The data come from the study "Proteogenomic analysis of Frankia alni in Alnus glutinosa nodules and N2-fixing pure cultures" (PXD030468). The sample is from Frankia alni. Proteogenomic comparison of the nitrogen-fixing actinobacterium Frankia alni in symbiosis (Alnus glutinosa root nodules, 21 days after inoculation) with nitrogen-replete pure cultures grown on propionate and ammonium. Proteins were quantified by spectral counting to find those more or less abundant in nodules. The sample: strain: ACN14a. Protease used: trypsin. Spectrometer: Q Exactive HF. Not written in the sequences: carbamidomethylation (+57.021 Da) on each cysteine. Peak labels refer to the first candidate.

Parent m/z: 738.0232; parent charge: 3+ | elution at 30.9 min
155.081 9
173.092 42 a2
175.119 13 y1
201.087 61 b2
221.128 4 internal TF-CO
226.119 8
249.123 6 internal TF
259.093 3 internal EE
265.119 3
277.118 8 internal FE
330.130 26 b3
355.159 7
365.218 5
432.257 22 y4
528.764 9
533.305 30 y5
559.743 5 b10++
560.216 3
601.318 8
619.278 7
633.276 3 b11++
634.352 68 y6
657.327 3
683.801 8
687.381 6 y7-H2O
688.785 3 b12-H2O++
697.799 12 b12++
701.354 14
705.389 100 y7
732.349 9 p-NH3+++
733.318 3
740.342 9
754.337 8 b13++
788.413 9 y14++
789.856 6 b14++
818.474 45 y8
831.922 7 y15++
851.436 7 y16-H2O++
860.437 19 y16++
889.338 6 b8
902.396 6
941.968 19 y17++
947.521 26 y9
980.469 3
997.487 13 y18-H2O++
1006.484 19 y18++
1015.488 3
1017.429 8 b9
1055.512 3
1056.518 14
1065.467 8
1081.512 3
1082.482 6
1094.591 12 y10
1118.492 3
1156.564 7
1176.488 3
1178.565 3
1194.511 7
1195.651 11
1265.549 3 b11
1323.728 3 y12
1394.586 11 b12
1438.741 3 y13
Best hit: AEEYGSHDKTFEIATTGTVR
Posterior probability: 0.99
Calculated monoisotopic mass: 2211.0444 Da | Error: +1.5 ppm | Intensity explained: 79% | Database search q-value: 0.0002 | Organism: Frankia alni | Residues the ladder does not order: A1-E2, G17-V19